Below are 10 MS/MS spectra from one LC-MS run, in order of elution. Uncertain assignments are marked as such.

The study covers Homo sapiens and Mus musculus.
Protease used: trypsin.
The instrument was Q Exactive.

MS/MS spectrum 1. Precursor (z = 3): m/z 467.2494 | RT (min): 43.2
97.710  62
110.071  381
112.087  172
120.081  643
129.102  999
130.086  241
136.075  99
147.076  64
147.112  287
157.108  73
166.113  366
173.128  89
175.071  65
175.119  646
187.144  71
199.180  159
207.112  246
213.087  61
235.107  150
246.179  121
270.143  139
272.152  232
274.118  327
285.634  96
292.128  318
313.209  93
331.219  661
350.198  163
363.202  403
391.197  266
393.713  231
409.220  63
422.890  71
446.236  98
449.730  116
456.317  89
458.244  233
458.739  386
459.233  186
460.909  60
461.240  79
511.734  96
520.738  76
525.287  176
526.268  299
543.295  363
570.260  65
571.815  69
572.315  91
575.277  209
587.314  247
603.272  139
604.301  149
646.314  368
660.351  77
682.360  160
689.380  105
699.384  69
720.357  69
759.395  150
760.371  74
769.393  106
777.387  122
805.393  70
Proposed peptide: unassigned

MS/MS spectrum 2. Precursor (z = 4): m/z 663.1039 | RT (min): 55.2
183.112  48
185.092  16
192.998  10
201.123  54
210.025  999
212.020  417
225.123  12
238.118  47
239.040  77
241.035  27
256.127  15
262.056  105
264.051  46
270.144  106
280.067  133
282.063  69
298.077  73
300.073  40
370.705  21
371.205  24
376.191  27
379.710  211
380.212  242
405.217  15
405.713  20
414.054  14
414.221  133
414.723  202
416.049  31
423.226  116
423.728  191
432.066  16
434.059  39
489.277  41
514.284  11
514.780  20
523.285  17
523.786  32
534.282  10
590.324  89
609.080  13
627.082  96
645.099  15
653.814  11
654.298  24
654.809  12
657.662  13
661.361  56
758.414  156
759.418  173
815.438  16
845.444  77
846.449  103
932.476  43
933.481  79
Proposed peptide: unidentified

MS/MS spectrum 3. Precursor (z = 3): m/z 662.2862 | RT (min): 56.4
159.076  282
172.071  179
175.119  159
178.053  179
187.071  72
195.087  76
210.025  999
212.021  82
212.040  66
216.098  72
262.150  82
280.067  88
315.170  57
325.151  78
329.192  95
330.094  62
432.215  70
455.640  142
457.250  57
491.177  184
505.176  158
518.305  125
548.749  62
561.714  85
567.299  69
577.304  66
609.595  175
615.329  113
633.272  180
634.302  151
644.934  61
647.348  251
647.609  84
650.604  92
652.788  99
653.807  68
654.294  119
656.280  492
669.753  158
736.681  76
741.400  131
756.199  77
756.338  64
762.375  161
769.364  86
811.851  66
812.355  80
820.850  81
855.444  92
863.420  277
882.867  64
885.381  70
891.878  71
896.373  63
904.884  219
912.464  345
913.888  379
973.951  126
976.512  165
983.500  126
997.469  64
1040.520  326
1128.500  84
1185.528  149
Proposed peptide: SAGEEEDGPVLTDEQKSR with a calcium ion in place of two protons (+37.947 Da) (unlocalised)
Confidence: 90%
Ion assignments: b2 = 159.076; y1 = 175.119; b3 = 216.098; y2 = 262.150; y5-H2O++ = 315.170; y7++ = 432.215; y4 = 518.305; y16+++ = 609.595; y11++ = 615.329; y17+++ = 633.272; y5 = 647.348; prec-H2O+++ = 656.280; b7 = 756.199; y13++ = 756.338; y6 = 762.375; y14-H2O++ = 811.851; y14-H2O++ isotope = 812.355; y14++ = 820.850; y7 = 863.420; y15++ = 885.381; y16-H2O++ = 904.884; y16++ = 913.888; y8 = 976.512

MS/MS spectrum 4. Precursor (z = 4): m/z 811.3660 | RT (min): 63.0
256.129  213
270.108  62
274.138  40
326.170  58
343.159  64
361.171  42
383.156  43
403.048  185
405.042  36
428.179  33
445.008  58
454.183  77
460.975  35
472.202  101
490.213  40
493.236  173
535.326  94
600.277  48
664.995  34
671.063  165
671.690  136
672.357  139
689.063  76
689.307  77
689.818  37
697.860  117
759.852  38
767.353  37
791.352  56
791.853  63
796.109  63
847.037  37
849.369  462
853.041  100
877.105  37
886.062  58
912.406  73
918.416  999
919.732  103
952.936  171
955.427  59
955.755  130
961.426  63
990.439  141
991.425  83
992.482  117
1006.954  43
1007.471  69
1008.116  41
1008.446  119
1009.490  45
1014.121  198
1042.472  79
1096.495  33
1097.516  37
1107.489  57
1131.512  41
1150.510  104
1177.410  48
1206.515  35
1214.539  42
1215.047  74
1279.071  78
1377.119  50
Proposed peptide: TTASEPVEQSEATSKDC(cam)SRLTNGPSN(deam)GSSSR as its M+1 isotope
Confidence: 55%
Runners-up: TTASEPVEQSEATSKDC(cam)SRLTN(deam)GPSNGSSSR as its M+1 isotope (prob. 5%)
Ion assignments (first sequence): b3-H2O = 256.129; b3 = 274.138; b4-H2O = 343.159; b4 = 361.171; b5-H2O = 472.202; b5 = 490.213; y5 = 493.236; y9 = 849.369; y17++ = 912.406; b21-NH3++ = 1131.512

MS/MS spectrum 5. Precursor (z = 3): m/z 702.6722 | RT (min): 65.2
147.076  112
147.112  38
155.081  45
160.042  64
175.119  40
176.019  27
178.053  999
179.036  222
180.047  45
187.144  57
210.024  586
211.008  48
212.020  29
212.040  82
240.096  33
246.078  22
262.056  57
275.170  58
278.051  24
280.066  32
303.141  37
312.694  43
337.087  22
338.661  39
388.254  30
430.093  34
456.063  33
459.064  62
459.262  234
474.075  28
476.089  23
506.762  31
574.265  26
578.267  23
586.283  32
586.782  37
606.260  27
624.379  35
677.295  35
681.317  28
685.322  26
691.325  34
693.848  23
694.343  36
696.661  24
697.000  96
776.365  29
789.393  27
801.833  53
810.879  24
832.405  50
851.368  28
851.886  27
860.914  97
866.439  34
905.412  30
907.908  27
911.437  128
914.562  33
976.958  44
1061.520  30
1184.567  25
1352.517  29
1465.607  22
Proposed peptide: QQTQHAVEGDC(cam)DIHVLKQ
Confidence: 90%
Ion assignments: y1 = 147.076; b2-NH3 = 240.096; y2 = 275.170; b5-H2O++ = 303.141; y5++ = 312.694; b6-H2O++ = 338.661; y3 = 388.254; y8++ = 506.762; b5-NH3 = 606.260; y5 = 624.379; b6-NH3 = 677.295; prec-H2O+++ = 696.661; prec-NH3+++ = 697.000; b7-NH3 = 776.365; b14-NH3++ = 801.833; b15-NH3++ = 851.368; b8-NH3 = 905.412; b16-NH3++ = 907.908; y10 = 1184.567; b12-NH3 = 1352.517

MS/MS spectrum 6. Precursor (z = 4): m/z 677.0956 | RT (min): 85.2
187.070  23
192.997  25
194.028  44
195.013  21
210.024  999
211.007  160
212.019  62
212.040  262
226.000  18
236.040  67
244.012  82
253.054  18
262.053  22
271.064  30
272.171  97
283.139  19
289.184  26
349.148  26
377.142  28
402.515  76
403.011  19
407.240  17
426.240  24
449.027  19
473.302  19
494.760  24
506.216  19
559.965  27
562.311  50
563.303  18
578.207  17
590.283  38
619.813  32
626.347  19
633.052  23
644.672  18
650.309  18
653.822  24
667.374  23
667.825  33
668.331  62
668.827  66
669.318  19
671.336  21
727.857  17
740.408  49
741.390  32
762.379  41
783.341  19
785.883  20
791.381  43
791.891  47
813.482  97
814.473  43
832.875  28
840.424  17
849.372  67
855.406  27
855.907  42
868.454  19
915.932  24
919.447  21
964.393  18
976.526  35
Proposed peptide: N(deam)ADSGVHLNRLQFQQQQNSIHAAK
Confidence: 75%
Runners-up: NADSGVHLN(deam)RLQFQQQQNSIHAAK (prob. 10%)
The site of the modification is ambiguous.
Ion assignments (first sequence): b2 = 187.070; y3 = 289.184; y4 = 426.240; y6 = 626.347; b12++ = 653.822; b14++ = 791.381; y22+++ = 840.424; b15++ = 855.406; b15++ isotope = 855.907; y8 = 868.454; b16++ = 919.447

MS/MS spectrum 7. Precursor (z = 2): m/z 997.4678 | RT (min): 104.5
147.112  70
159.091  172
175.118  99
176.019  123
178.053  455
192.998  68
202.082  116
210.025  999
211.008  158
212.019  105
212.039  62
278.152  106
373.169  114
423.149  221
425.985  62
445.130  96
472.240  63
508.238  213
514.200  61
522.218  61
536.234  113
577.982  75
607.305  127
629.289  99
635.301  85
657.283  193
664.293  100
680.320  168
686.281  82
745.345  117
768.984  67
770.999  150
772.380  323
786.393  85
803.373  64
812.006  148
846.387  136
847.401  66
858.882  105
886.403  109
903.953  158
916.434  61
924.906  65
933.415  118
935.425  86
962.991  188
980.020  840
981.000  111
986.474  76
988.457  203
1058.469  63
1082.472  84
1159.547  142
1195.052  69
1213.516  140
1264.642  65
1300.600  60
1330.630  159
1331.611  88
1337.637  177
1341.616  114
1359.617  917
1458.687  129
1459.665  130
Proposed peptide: YGSDIVPFSKVDEEQMK, carrying a sodium ion in place of a proton (+21.982 Da) at an undetermined site
Confidence: 40%
Ion assignments: y1 = 147.112; y2 = 278.152; internal GSDI = 373.169; b4 = 423.149; a5 = 508.238; b5 = 536.234; a6 = 607.305; b6 = 635.301; y5 = 664.293; y11++ = 680.320; y13++ = 786.393; b15++ = 858.882; prec-H2O++ = 988.457; b12 = 1330.630; y11-H2O = 1341.616; y11 = 1359.617; y12 = 1458.687; b13 = 1459.665

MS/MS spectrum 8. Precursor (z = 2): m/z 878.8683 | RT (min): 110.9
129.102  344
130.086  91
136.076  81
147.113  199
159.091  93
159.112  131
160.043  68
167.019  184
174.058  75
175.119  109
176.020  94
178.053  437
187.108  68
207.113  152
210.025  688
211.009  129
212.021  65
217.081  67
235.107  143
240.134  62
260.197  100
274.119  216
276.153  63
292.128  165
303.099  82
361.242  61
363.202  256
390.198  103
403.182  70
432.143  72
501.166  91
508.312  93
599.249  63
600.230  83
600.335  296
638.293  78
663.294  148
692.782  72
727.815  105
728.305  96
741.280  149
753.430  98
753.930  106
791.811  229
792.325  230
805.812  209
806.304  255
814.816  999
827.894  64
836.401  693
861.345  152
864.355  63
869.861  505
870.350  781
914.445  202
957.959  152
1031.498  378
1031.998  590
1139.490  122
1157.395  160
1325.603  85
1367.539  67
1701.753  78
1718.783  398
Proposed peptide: none found

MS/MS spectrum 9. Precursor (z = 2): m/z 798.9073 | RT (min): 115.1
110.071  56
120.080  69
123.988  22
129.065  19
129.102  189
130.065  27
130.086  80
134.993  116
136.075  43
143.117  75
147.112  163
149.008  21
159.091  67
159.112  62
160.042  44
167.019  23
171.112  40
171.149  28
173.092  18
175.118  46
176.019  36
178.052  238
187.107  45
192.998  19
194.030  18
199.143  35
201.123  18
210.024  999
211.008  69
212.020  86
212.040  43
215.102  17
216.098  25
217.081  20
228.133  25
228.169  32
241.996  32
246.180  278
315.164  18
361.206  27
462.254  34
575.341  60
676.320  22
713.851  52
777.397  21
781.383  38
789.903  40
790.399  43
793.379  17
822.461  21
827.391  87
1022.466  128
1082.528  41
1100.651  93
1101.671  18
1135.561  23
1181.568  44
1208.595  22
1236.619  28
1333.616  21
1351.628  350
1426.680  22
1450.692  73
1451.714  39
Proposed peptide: unknown

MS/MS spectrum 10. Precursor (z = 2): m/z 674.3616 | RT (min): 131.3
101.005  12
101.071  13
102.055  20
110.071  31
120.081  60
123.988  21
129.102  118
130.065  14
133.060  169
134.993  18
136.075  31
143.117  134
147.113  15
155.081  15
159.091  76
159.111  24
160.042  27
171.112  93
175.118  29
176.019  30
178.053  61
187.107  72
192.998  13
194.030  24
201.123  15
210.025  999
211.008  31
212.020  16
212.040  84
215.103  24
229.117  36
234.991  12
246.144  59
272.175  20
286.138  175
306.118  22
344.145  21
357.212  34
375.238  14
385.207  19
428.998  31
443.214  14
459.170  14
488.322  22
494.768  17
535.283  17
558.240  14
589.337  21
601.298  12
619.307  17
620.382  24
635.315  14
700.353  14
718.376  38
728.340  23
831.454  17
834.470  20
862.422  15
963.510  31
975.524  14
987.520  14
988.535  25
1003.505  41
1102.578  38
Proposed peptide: GLDVEDVKFVIN
Confidence: 99%
Ion assignments: imm(E) = 102.055; imm(F) = 120.081; y1 = 133.060; a2 = 143.117; b2 = 171.112; y2-NH3 = 229.117; y2 = 246.144; b3 = 286.138; internal DVE = 344.145; a4 = 357.212; internal VKF = 375.238; b4 = 385.207; internal VEDV = 443.214; internal DVED = 459.170; internal KFVI = 488.322; a7 = 700.353; b7 = 728.340; y7 = 834.470; y8 = 963.510; b9 = 1003.505; b10 = 1102.578